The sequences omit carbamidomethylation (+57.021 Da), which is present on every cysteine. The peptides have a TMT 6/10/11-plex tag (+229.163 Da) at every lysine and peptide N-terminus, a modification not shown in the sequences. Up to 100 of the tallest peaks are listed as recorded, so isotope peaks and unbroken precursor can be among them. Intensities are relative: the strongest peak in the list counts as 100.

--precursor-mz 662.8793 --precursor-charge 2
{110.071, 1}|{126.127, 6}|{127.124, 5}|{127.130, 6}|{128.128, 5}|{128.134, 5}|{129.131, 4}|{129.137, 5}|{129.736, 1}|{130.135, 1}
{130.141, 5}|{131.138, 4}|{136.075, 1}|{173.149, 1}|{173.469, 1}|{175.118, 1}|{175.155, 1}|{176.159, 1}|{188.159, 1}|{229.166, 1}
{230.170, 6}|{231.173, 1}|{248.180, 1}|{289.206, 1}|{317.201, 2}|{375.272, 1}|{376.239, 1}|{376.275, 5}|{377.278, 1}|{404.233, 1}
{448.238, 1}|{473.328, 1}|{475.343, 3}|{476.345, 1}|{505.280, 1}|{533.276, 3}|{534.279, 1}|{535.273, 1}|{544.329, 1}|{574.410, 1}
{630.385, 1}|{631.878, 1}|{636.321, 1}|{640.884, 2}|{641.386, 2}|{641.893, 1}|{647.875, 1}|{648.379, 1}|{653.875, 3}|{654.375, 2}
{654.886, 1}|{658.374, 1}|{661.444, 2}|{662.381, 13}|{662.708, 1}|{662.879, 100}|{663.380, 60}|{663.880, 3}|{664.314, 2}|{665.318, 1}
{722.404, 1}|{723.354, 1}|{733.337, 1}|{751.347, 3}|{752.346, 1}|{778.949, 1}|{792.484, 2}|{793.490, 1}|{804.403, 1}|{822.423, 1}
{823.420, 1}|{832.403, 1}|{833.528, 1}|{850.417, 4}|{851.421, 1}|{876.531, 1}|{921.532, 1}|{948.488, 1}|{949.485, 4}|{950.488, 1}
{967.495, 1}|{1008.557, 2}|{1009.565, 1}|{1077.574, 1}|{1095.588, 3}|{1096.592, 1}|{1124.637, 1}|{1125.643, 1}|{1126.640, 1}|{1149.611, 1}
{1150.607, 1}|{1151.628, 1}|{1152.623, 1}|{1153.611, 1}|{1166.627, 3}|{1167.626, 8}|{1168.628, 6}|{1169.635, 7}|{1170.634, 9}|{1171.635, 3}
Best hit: SSEMSVVK (0.99)
Mods: only the fixed ones
Chemical formula: C51[13C]8H103N11[15N]2O18S
Monoisotopic mass: 1323.7474 Da
Error: -2.5 ppm
Explained intensity: 76%
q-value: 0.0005
Source protein: Nucleoporin SEH1 (SEH1, G0S450)
Neutral mass: 1323.744 Da
Order taken from the database: M4-S5
Assignments:
- y1, 376.275
- y2, 475.343
- y3, 574.410
- y5, 792.484
- y6, 921.532
- y7, 1008.557
- b1, 317.201
- b2, 404.233
- b3, 533.276
- b5, 751.347
- b6, 850.417
- b7, 949.485
- b5-H2O, 733.337
- b6-H2O, 832.403
- a1, 289.206
- a2, 376.239
- a3, 505.280
- a5, 723.354
- a6, 822.423
- prec-H2O^2, 653.875
- prec^2, 662.879
- tag ion, 230.170
- tag reporter, 126.127
- tag reporter, 127.124
- tag reporter, 127.130
- tag reporter, 128.128
- tag reporter, 128.134
- tag reporter, 129.131
- tag reporter, 129.137
- tag reporter, 130.135
- tag reporter, 130.141
- tag reporter, 131.138
- tag ion 13C, 231.173
- y1 13C, 377.278
- y2 13C, 476.345
- b3 13C, 534.279
- prec-H2O^2 13C, 654.375
- prec^2 13C, 663.380
- prec^2 13C2, 663.880
- b5 13C, 752.346
- y5 13C, 793.490
- a6 13C, 823.420
- b6 13C, 851.421
- b7 13C, 950.488
- y7 13C, 1009.565

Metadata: The sample is from Thermochaetoides thermophila. Conditions of this sample: strain: CGMCC 3.17990; material: mycelium; medium: CCM medium; time: 3 days growth; temperature: 30, 50 and 55 °C mixed in one TMT set; fraction: 2. Digestion enzyme: trypsin. Recorded with HCD fragmentation (instrument: Q Exactive Plus).